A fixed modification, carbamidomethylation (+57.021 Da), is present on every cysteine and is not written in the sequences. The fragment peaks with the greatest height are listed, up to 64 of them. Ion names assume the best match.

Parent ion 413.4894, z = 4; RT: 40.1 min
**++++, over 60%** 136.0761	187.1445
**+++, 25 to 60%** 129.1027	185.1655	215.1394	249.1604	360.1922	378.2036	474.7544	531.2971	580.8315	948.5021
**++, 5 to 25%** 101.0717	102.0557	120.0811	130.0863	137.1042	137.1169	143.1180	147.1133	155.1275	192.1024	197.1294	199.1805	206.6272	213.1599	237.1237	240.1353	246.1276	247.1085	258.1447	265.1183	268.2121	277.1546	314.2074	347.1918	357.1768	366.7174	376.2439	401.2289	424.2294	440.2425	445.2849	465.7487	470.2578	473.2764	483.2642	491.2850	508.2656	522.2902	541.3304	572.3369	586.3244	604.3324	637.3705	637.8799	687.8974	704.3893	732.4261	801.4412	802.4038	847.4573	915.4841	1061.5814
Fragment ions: 147.1133 = y1; 347.1918 = y3; 604.3324 = y5; 732.4261 = y6; 366.7174 = y6++; 847.4573 = y7; 424.2294 = y7++; 948.5021 = y8; 474.7544 = y8++; 1061.5814 = y9; 531.2971 = y9++; 580.8315 = y10++; 637.3705 = y11++; 687.8974 = y12++; 277.1546 = b2; 378.2036 = b3; 491.2850 = b4; 129.1027 = y1-H2O; 130.0863 = y1-NH3; 258.1447 = y2-H2O; 586.3244 = y5-H2O; 465.7487 = y8-H2O++; 522.2902 = y9-H2O++; 360.1922 = b3-H2O; 473.2764 = b4-H2O; 249.1604 = a2; 185.1655 = int(LV-CO); 187.1445 = int(TL-CO); 197.1294 = int(TL-H2O); 213.1599 = int(LV); 215.1394 = int(TL); 237.1237 = int(YT-CO); 247.1085 = int(YT-H2O); 265.1183 = int(YT); 314.2074 = int(TLV); 102.0557 = imm. E; 136.0761 = imm. Y
Leading candidate: LYTLVITDKEKAEK (prob. 0.99)
Modified residues: none
Molecular formula: C75H127N17O24
Precursor mass error: +2.7 ppm
Species: Homo sapiens
Order taken from the database: L1-Y2, E10-K11, A12-E13

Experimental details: Origin (species): Homo sapiens. The sample: extract: whole proteome; method: triplex SILAC (light/medium/heavy), basic reversed-phase fractionation, Q Exactive; silac mix: light DMSO, medium lenalidomide 1 uM, heavy lenalidomide 10 uM; fraction: 12. Dissociation method: HCD.